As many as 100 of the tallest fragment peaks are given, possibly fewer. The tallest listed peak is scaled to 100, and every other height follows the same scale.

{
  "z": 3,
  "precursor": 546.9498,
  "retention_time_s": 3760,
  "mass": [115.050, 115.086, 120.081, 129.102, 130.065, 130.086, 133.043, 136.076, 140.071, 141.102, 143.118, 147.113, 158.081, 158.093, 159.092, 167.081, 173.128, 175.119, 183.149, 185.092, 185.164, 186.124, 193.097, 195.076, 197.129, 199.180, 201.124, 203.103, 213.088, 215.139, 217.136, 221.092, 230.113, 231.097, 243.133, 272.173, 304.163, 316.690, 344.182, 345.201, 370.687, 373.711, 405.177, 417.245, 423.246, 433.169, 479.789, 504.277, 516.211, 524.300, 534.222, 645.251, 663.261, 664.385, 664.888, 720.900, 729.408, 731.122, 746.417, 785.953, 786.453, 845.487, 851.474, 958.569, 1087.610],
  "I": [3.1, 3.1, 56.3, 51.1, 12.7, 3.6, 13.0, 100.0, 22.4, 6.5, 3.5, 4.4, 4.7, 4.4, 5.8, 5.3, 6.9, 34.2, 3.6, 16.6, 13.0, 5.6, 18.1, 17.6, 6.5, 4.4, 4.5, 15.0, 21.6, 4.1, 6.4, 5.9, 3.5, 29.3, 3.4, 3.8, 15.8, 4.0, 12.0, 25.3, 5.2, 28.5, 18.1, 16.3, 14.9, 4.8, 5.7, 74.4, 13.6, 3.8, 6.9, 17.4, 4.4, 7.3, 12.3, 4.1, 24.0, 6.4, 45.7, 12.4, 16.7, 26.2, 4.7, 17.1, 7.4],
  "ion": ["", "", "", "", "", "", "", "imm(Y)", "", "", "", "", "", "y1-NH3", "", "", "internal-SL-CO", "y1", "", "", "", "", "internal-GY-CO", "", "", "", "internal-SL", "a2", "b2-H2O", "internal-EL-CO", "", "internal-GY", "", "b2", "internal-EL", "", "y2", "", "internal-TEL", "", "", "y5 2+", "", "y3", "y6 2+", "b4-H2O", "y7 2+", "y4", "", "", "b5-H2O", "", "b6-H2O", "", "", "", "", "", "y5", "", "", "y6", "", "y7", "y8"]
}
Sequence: ETGYTELVK(gg)SLER (prob. 99%)
Modified residues: a diglycine remnant of ubiquitin on K9
Precursor mass error: +0.9 ppm
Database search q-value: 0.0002
Protein: Aspartyl/asparaginyl beta-hydroxylase (Asph, Q8BSY0)
Protein's organism: Mus musculus
Stretches of unproven order: E1-T2, G3-T5

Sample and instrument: In terms of species, the sample is from Mus musculus. Sample details: material: macrophages; treatment: interleukin-4; extract: K-ε-GG ubiquitin remnant peptide enrichment. The sample was digested using trypsin. Acquisition: HCD on Q Exactive.